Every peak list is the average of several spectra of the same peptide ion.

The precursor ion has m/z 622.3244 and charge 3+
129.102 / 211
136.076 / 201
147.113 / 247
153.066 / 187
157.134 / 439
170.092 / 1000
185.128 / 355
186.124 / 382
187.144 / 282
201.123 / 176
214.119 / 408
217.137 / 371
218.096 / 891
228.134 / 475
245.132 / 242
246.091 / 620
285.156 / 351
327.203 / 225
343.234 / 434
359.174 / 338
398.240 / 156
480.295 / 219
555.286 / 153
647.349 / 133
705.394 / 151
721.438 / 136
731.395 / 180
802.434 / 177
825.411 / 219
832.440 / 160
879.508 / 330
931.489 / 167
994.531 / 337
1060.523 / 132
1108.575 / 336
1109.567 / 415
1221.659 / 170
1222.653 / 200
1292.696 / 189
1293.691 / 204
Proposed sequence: NMINVALN(deam)N(deam)GTLQHPVK
How sure: 98%
Close rivals: none
Modifications: deamidation on N8 and deamidation on N9
Calculated mass: 1863.9513 Da
Cleavages seen: 11 of 16
From protein: Small ribosomal subunit protein uS5 (rpsE, P0A7W1)
Location: 70-86
Taxon: Escherichia coli
Labelled peaks: 218.096 (a2), 246.091 (b2), 343.234 (y3), 1109.567 (y10), 285.156 (internal NVA), 359.174 (b3), 994.531 (y9), 879.508 (y8), 147.113 (y1), 327.203 (internal INV), 480.295 (y4), 129.102 (y1-H2O), 1293.691 (y12), 1222.653 (y11), 398.240 (internal INVA), 555.286 (y10++), 721.438 (y6), 647.349 (y12++)

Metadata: Sample from Escherichia coli. Ion dissociation was performed by HCD.